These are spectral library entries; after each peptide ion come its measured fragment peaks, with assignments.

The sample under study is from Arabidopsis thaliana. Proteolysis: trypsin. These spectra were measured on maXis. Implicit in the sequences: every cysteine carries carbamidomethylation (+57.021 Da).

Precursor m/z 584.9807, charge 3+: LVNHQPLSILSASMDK
213.158 13 b2
227.177 9
242.142 9
249.160 9
252.105 8
262.139 18 y2
270.179 15
272.122 7
272.172 7
296.663 8 b5++
322.187 34
322.684 9
326.138 8
326.244 16
341.218 9
345.188 9 b6++
353.149 9
380.167 12 internal-NHQ
385.257 10
387.733 15
391.196 9
393.179 10 y3
417.248 12
422.738 7
425.235 7
435.234 10
436.268 8
451.246 7
462.208 7
469.254 7
474.303 11
478.234 7
479.783 9
480.210 14 y4
492.248 13
493.751 8
511.262 8
530.787 9
531.819 10
532.274 15
534.239 7
551.247 22 y5
563.290 7
565.279 8
567.258 9
575.299 9 b5-NH3
576.777 8
582.299 14
582.355 9
583.361 16
587.277 13
587.351 78
592.320 50 b5
593.268 7
604.328 15
620.268 7 y6-H2O
624.822 7
638.280 69 y6
647.300 28
660.336 8
661.381 8
661.838 9
672.330 8
679.346 8
683.342 7
692.353 8
695.860 14
702.899 7
705.326 11
715.356 10
723.354 11
725.370 9
725.425 10
732.393 51
737.354 8
746.366 32
751.369 75 y7
754.871 9
759.390 8
773.412 9
790.420 8
811.406 8
833.402 88
845.469 48
861.431 9
864.451 14 y8
869.411 8
871.435 11
871.477 31 b8-H2O
887.459 13
888.465 35
894.382 13
904.436 100
924.446 7
951.481 31 y9
958.559 56
984.557 11 b9-H2O
1002.569 8 b9
1003.505 15
1071.633 12
How sure: 0.99